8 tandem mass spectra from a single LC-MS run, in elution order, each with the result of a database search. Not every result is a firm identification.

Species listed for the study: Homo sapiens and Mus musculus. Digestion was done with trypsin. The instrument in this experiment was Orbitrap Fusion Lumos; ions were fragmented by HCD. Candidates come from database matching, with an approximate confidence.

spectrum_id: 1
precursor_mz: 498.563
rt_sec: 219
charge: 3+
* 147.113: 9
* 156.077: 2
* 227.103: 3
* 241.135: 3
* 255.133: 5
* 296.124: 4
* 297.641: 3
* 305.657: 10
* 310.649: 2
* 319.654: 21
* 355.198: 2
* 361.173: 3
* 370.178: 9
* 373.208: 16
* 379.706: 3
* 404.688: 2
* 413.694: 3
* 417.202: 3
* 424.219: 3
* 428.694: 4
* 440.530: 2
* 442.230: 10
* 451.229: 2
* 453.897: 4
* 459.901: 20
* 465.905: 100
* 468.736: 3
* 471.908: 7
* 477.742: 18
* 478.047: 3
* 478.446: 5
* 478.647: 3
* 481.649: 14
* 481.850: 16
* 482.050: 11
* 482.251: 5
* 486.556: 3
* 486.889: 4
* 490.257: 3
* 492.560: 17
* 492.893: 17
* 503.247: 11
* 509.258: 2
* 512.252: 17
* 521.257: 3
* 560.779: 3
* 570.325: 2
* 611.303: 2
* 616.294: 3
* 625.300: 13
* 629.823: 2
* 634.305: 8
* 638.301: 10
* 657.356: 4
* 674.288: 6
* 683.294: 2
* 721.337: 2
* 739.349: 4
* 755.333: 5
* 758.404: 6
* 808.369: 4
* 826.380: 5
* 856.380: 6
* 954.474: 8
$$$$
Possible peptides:
1) HRNTETSKS(ph)PEK (prob. 0.99)
Intensity explained: 69% | Precursor neutral mass: 1492.667 Da
Peak identities: 147.113 is y1, 227.103 is int PE, 255.133 is b4++, 310.649 is b5-H2O++, 319.654 is b5++, 355.198 is y3-H2O, 361.173 is b6-H2O++, 370.178 is b6++, 373.208 is y3, 379.706 is y7-H3PO4++, 404.688 is b7-H2O++, 413.694 is b7++, 428.694 is y7++, 442.230 is y4-H3PO4, 465.905 is parent-H3PO4+++, 468.736 is b8-H2O++, 477.742 is b8++, 492.560 is parent-H2O+++, 492.893 is parent-NH3+++, 509.258 is b4, 512.252 is b9-H3PO4++, 560.779 is b10-H3PO4++, 570.325 is y5-H3PO4, 625.300 is b11-H3PO4++, 629.823 is y11-H3PO4++, 638.301 is b5, 657.356 is y6-H3PO4, 674.288 is b11++, 721.337 is b6-H2O, 739.349 is b6, 755.333 is y6, 758.404 is y7-H3PO4, 808.369 is b7-H2O, 826.380 is b7, 856.380 is y7, 954.474 is b8

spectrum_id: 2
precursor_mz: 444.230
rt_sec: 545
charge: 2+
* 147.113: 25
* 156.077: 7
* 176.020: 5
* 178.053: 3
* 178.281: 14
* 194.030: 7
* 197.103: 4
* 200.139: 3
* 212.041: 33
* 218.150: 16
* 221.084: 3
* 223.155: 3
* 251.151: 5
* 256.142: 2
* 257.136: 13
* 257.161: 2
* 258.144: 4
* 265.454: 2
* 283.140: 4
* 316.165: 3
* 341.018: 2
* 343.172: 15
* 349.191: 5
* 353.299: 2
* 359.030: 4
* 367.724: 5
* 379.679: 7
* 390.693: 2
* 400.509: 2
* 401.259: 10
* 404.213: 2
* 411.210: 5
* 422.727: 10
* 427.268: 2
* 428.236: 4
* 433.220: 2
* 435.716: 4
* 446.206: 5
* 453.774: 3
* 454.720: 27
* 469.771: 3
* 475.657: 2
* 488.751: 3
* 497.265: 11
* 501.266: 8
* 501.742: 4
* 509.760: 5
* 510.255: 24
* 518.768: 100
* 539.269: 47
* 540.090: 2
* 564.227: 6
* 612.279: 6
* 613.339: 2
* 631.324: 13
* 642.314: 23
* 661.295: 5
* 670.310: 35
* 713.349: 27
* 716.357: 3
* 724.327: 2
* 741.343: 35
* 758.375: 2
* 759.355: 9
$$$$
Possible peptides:
1) (carb)-GRPGQMAK (prob. 0.85)
Intensity explained: 40% | Precursor neutral mass: 886.445 Da
Peak identities: 147.113 is y1, 197.103 is b4-H2O++, 200.139 is y2-H2O, 218.150 is y2, 257.136 is b2, 283.140 is int PGQ, 316.165 is y6++, 349.191 is y3, 411.210 is b4, 435.716 is parent-NH3++, 539.269 is b5, 631.324 is y6, 642.314 is a6, 670.310 is b6, 713.349 is a7, 724.327 is b7-NH3, 741.343 is b7

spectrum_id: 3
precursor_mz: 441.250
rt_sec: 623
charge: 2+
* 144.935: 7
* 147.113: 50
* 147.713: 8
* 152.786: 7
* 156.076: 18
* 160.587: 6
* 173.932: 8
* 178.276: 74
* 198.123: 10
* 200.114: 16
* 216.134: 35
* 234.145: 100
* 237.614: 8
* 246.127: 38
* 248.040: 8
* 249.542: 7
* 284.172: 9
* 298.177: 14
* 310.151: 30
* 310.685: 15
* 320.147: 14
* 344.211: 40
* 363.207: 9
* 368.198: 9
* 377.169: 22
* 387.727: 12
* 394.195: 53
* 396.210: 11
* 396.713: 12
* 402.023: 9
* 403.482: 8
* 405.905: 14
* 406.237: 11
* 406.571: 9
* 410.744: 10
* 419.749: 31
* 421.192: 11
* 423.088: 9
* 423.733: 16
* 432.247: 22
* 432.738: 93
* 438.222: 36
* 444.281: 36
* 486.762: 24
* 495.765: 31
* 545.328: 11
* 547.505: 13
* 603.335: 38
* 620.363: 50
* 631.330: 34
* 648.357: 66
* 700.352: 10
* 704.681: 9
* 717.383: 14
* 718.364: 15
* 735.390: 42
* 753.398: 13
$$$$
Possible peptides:
1) (carb)-RHTPLSK (prob. 0.90)
Intensity explained: 50% | Precursor neutral mass: 880.485 Da
Peak identities: 147.113 is y1, 200.114 is b1, 216.134 is y2-H2O, 234.145 is y2, 298.177 is int PLS, 320.147 is b2-NH3, 368.198 is b6++, 421.192 is b3-NH3, 432.247 is parent-H2O++, 432.738 is parent-NH3++, 438.222 is b3, 444.281 is y4, 545.328 is y5, 620.363 is a5, 631.330 is b5-NH3, 648.357 is b5, 717.383 is b6-H2O, 718.364 is b6-NH3, 735.390 is b6

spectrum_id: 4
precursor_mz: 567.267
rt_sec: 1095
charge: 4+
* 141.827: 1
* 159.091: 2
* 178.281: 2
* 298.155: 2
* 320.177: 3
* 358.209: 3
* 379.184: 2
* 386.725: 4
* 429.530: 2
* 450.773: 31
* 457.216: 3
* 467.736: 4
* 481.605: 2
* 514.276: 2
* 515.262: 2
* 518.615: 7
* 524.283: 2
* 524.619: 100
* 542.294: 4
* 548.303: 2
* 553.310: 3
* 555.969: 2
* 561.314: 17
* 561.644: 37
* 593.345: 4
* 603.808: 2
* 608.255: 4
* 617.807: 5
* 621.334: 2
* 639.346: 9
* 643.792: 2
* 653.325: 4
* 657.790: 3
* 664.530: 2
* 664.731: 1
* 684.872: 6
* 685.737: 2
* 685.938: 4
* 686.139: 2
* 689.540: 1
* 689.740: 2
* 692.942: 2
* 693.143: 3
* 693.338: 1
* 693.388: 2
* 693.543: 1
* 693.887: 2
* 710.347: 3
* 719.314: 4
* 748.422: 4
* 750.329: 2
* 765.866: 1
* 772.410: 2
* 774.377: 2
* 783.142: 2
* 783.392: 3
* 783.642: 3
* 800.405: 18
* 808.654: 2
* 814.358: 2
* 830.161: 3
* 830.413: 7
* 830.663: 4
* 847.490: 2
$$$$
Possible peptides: unassigned
Precursor neutral mass: 2265.039 Da

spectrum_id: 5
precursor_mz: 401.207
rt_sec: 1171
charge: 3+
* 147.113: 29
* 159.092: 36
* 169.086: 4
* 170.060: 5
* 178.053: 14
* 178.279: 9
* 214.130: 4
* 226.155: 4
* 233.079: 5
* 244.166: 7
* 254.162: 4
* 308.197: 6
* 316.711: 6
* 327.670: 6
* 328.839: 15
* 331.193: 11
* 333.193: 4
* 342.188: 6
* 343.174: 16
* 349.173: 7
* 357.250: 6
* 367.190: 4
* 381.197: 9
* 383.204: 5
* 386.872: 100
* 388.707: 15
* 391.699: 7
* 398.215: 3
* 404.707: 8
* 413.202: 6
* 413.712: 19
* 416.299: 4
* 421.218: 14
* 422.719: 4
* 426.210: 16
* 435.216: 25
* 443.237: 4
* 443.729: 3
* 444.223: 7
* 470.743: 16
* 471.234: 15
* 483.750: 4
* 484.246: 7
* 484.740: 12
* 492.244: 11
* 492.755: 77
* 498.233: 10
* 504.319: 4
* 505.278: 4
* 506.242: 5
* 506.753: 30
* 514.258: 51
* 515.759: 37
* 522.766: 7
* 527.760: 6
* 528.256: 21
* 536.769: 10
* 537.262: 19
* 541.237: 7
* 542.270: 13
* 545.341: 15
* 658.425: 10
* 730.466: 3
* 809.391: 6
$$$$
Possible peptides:
1) (carb)-PREDRATWK (prob. 0.70)
Precursor neutral mass: 1200.599 Da
Peak identities: 147.113 is y1, 159.092 is imm(W), 331.193 is y5++, 333.193 is y2, 343.174 is int DRA, 349.173 is b5++, 388.707 is y6++, 398.215 is a3, 426.210 is b3, 435.216 is b7++, 444.223 is y7-H2O++, 505.278 is y4, 522.766 is y8-NH3++, 528.256 is b8++, 541.237 is b4

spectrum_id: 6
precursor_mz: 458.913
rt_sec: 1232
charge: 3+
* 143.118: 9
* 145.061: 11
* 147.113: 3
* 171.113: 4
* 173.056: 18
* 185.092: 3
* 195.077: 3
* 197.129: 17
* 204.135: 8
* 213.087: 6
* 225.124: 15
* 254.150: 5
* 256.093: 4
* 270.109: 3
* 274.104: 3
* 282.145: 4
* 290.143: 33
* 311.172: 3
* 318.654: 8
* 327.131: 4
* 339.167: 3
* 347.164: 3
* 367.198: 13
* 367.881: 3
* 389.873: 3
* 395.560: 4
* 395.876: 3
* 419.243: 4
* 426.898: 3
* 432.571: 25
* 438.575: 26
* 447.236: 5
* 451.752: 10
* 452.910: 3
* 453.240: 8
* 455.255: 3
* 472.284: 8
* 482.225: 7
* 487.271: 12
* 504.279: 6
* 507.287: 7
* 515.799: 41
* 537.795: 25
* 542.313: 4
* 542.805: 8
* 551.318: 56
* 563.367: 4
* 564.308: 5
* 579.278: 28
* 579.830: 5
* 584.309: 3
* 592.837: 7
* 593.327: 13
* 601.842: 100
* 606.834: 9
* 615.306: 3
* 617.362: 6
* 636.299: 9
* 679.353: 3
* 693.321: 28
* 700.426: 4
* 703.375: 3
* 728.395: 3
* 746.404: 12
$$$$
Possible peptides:
1) (carb)-ETASSRHLRFK (prob. 0.85)
Intensity explained: 44% | Precursor neutral mass: 1373.717 Da
Peak identities: 145.061 is a1, 147.113 is y1, 173.056 is b1, 256.093 is b2-H2O, 274.104 is b2, 327.131 is b3-H2O, 367.881 is y9+++, 452.910 is parent-H2O+++, 453.240 is parent-NH3+++, 472.284 is y7++, 507.287 is y8-NH3++, 515.799 is y8++, 542.313 is y9-H2O++, 542.805 is y9-NH3++, 551.318 is y9++, 563.367 is y4, 592.837 is y10-H2O++, 593.327 is y10-NH3++, 601.842 is y10++, 700.426 is y5

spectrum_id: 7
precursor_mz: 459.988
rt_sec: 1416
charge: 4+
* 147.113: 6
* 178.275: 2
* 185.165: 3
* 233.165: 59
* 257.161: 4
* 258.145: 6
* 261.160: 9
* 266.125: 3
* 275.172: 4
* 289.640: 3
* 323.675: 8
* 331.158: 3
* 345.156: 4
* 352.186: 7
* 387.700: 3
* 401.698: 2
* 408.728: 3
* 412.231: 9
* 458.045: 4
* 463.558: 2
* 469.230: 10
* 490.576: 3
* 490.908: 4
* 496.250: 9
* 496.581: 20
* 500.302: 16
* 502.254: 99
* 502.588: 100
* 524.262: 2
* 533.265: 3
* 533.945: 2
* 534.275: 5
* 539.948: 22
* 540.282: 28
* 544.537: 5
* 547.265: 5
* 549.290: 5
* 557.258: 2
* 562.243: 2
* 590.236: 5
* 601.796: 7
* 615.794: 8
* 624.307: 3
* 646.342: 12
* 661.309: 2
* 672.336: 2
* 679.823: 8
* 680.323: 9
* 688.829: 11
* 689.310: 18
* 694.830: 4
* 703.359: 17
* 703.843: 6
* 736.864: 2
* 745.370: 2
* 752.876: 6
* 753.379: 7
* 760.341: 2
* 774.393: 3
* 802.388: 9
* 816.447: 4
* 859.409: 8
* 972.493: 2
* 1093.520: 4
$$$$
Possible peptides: unknown
Precursor neutral mass: 1835.923 Da

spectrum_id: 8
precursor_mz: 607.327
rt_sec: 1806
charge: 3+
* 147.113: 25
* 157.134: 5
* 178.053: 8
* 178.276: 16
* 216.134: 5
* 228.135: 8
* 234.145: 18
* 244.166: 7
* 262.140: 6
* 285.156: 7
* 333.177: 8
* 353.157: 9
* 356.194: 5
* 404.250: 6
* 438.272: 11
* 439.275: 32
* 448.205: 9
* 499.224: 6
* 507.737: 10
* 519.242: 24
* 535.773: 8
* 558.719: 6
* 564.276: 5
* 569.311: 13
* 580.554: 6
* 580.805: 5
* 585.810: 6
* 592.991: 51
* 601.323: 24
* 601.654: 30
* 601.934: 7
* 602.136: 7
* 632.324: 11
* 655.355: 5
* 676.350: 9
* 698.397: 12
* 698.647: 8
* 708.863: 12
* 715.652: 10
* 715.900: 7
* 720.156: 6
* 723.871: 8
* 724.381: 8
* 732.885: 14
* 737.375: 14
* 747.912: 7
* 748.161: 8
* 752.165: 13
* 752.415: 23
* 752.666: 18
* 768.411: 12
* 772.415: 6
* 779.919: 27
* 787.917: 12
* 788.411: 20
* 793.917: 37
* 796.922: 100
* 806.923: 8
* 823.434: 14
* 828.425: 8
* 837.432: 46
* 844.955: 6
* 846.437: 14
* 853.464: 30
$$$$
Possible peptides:
1) (carb)-AIGALASSRRSSSEGLSK (prob. 0.85)
Intensity explained: 50% | Precursor neutral mass: 1818.959 Da
Peak identities: 147.113 is y1, 216.134 is y2-H2O, 228.135 is b2, 234.145 is y2, 285.156 is b3, 356.194 is b4, 404.250 is y4, 569.311 is y17+++, 601.323 is parent-H2O+++, 601.654 is parent-NH3+++, 632.324 is y12-NH3++, 676.350 is y13++, 708.863 is b14++, 724.381 is y14-NH3++, 737.375 is b15++, 768.411 is y15++, 787.917 is y16-H2O++, 788.411 is y16-NH3++, 793.917 is b16++, 796.922 is y16++, 828.425 is b17-H2O++, 837.432 is b17++, 844.955 is y17-NH3++, 853.464 is y17++